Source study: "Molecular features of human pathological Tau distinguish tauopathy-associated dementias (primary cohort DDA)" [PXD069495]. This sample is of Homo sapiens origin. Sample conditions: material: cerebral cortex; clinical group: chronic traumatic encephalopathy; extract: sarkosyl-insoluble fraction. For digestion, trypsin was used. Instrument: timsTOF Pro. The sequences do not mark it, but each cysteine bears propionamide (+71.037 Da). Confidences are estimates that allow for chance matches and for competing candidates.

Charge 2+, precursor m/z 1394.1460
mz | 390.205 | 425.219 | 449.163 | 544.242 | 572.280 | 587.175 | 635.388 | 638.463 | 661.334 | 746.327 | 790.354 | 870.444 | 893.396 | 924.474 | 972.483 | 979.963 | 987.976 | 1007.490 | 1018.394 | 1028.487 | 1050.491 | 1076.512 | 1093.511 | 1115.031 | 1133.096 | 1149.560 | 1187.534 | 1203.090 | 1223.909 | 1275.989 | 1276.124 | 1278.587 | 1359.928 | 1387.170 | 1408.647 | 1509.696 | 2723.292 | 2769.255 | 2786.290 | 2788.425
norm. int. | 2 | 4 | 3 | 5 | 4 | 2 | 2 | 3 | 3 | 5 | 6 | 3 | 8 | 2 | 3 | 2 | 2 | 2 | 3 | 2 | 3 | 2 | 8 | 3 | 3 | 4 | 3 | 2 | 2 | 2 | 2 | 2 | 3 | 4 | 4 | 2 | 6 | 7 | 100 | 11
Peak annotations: 425.22 is y3 +YSR; 572.28 is y4 +F; 746.33 is y5 +C; 893.40 is y6 +F; 1093.51 is y8 +SI; 1408.65 is y11 +SDL; 1509.70 is y12 +T; 449.16 is b4; 661.33 is b6 +LV; 790.35 is b7 +E; 1050.49 is b9 +M[+15.9949]L; 1149.56 is b10 +V; 1278.59 is b11 +E; 544.24 is b5-H2O
Best hit: M[+15.9949]VDSLVEM[+15.9949]LVETSDLSIFCFYSR
Certainty: 0.99
Modifications: oxidation on M1 and oxidation on M8
Formula: C122H191N27O41S3
Intensity explained: 26%
Source protein: Nck-associated protein 1 (NCKAP1, Q9Y2A7)
Protein positions: 525-547
Protein's organism: Homo sapiens
Precursor neutral mass: 2786.277 Da
Residues the ladder does not order: M1-S4, L5-V6, M8-L9, S13-L15, S16-I17, Y21-R23